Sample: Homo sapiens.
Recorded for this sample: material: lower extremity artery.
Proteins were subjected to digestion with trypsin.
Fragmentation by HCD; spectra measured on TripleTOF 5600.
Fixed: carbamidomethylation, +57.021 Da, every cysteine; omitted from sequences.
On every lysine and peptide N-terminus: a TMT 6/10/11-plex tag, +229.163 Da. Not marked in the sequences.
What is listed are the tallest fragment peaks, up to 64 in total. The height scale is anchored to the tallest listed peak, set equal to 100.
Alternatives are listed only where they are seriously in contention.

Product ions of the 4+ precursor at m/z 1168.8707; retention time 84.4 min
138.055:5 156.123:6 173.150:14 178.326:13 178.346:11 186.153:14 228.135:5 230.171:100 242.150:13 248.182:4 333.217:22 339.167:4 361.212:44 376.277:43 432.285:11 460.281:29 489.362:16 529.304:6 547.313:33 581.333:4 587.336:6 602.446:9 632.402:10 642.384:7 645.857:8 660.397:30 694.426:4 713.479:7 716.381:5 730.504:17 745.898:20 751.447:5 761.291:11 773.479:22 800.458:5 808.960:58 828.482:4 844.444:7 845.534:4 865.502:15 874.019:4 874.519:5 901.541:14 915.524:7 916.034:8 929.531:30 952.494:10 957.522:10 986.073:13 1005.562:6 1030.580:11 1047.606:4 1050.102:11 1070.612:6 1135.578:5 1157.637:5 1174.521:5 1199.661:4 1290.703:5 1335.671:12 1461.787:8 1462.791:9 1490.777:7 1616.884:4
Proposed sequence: MVSLLQEKNDLQLQVQAEQDNLADAEERCDQLIK [secure]
Mods: only the fixed ones | Theoretical neutral mass: 4671.4456 Da | Protein's organism: Homo sapiens | Order not fixed by the main ion series: V15-D20, N21-D24, A25-E26
Peak identities:
138.055 5 ?
156.123 6 ?
173.150 14 ?
178.326 13 ?
178.346 11 ?
186.153 14 ?
228.135 5 internal QV
230.171 100 intact tag
242.150 13 internal LQ
248.182 4 ?
333.217 22 a1
339.167 4 ?
361.212 44 b1
376.277 43 y1
432.285 11 a2
460.281 29 b2
489.362 16 y2
529.304 6 b3-H2O
547.313 33 b3
581.333 4 y7^2
587.336 6 internal KND
602.446 9 y3
632.402 10 a4
642.384 7 b4-H2O
645.857 8 y8^2
660.397 30 b4
694.426 4 b8^2
713.479 7 y4-NH3
716.381 5 internal EKND
730.504 17 y4
745.898 20 y10^2
751.447 5 b9^2
761.291 11 ?
773.479 22 b5
800.458 5 ?
808.960 58 b10^2
828.482 4 ?
844.444 7 ?
845.534 4 y5
865.502 15 b11^2
874.019 4 ?
874.519 5 ?
901.541 14 b6
915.524 7 ?
916.034 8 ?
929.531 30 b12^2
952.494 10 y14^2
957.522 10 ?
986.073 13 b13^2
1005.562 6 y6
1030.580 11 b7
1047.606 4 ?
1050.102 11 b14^2
1070.612 6 ?
1135.578 5 ?
1157.637 5 ?
1174.521 5 ?
1199.661 4 ?
1290.703 5 y8
1335.671 12 ?
1461.787 8 ?
1462.791 9 ?
1490.777 7 y10
1616.884 4 ?